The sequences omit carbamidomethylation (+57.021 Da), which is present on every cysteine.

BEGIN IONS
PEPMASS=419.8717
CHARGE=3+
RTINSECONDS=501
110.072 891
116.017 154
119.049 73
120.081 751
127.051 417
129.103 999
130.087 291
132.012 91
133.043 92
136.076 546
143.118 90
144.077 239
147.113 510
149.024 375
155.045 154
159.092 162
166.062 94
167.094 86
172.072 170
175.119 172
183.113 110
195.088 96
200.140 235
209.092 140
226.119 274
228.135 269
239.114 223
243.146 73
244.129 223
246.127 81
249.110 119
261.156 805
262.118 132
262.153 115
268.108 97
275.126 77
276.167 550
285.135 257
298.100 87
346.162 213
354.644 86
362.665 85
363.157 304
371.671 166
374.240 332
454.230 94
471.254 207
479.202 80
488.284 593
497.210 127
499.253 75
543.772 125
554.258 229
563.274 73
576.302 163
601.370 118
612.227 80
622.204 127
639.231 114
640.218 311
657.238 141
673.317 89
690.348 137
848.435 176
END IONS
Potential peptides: {"GNTHSCININK": 0.99}
Modified residues: only the fixed ones; Molecular formula: C50H84N18O18S; Intensity explained: 47%; Observed mass: 1256.593 Da
Assignments:
- 110.072: imm H
- 129.103: y1-18
- 130.087: y1-17
- 133.043: imm C(cam)
- 144.077: a2
- 147.113: y1
- 155.045: b2-17
- 172.072: b2
- 243.146: y2-18
- 244.129: y2-17
- 249.110: b5(2+)
- 261.156: y2
- 374.240: y3
- 471.254: y4-17
- 479.202: b5-18
- 488.284: y4
- 497.210: b5
- 543.772: y9(2+)
- 601.370: y5
- 639.231: b6-18
- 640.218: b6-17
- 657.238: b6
- 848.435: y7

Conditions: Taxon: Plasmodium falciparum 3D7. The study characterizes histone post-translational modifications in Plasmodium falciparum gametocytes across development. Histones were extracted from early (day 4, stage II), middle (day 8, stage III-IV) and late (day 12, stage V) gametocytes and analysed by mass spectrometry. Experimental condition: strain: 3D7; material: gametocytes; extract: acid-extracted histones, in-gel digest. The protease here was trypsin. Mass spectrometer used: Q Exactive Plus.